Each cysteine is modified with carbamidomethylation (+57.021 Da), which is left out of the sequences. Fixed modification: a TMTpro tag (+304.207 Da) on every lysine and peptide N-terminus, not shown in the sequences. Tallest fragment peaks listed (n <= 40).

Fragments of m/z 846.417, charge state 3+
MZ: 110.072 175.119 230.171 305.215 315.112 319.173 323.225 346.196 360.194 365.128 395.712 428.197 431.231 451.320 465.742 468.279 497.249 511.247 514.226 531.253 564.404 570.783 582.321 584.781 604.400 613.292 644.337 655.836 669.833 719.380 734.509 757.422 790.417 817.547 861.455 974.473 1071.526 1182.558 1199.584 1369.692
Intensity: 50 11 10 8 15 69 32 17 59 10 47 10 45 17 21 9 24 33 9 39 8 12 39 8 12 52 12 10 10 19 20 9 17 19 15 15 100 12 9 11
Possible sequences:
  YNHAACFGLQPGCLLPDGSR	0.99
Molecular formula: C104[13C]7H170N30[15N]2O32S2
Matched intensity: 79%
Source protein: Neurolysin, mitochondrial (NLN, Q9BYT8)
Position in protein: 446-465
Protein's organism: Homo sapiens
Order not shown by the fragments: G12-C13, P16-D17, G18-S19
Marked peaks:
* 110.072 = Imm-H
* 175.119 = y1+
* 305.215 = intact tag
* 315.112 = internal-PGC
* 319.173 = y3+
* 360.194 = b3++
* 365.128 = internal-CFG
* 395.712 = b4++
* 428.197 = internal-PGCL
* 431.231 = b5++
* 468.279 = b1+
* 511.247 = b6++
* 514.226 = y5-NH3+
* 531.253 = y5+
* 582.321 = b2+
* 584.781 = b7++
* 613.292 = b8++
* 644.337 = y6+
* 669.833 = b9++
* 719.380 = b3+
* 757.422 = y7+
* 790.417 = b4+
* 861.455 = b5+
* 974.473 = y9+
* 1071.526 = y10+
* 1182.558 = y11-NH3+
* 1199.584 = y11+
* 1369.692 = y13+

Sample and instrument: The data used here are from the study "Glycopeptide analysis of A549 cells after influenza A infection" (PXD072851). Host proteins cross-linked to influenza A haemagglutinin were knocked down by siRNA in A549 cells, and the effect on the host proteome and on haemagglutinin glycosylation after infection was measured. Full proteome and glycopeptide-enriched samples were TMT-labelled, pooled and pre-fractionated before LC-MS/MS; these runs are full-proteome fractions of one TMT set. Sample details: organism: Homo sapiens; influenza A virus; strain: A549; material: cells; fraction: F13. Protease used: trypsin. Which fragmentation method? HCD.